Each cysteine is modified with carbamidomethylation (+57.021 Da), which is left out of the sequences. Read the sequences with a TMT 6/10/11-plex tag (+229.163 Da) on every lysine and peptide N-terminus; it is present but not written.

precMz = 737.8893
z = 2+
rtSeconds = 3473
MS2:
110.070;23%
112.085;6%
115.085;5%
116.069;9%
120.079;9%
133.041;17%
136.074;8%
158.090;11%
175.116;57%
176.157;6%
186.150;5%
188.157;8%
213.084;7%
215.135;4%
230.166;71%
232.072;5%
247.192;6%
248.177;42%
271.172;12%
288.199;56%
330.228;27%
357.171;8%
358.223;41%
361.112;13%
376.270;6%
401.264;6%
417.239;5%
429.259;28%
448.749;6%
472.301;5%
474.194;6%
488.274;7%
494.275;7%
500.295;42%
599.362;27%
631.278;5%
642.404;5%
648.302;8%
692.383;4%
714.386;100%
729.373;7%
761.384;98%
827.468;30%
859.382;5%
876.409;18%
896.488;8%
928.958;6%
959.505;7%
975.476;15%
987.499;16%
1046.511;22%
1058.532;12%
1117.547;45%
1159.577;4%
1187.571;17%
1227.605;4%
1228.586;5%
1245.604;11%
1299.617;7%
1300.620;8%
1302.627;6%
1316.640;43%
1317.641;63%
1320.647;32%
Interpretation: QAAVDICAELR 99%
Modified residues: only the fixed ones; Theoretical neutral mass: 1473.7813 Da; Matched intensity: 71%; Bond coverage: 10 of 10; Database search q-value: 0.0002; Protein: Mitochondrial dynamics protein MID51 (Mief1, Q8BGV8); Taxon: Mus musculus; Neutral mass: 1473.764 Da; Residues the ladder does not order: none
Peak labels:
112.085  immonium R-NH3
133.041  immonium C(cam)
158.090  y(1)-NH3+
175.116  y(1)+
230.166  whole tag
232.072  int CA
271.172  y(2)-NH3+
288.199  y(2)+
330.228  a(1)+
357.171  int AAVD
358.223  b(1)+
361.112  int CAE
401.264  a(2)+
417.239  y(3)+
429.259  b(2)+
472.301  a(3)+
474.194  int ICAE
488.274  y(4)+
500.295  b(3)+
599.362  b(4)+
631.278  y(5)-NH3+
648.302  y(5)+
714.386  b(5)+
729.373  parent-NH3++
761.384  y(6)+
827.468  b(6)+
859.382  y(7)-NH3+
876.409  y(7)+
959.505  a(7)+
975.476  y(8)+
987.499  b(7)+
1046.511  y(9)+
1058.532  b(8)+
1117.547  y(10)+
1159.577  a(9)+
1187.571  b(9)+

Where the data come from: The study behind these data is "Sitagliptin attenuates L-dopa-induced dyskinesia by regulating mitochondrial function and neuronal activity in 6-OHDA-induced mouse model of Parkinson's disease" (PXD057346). Derived from Mus musculus. The sample: run type: fraction series; material: striatum; mixed conditions: vehicle + L-dopa and sitagliptin + L-dopa; fraction: fraction 09. Proteins were subjected to digestion with trypsin. Fragmentation: HCD; instrument: Orbitrap Exploris 240.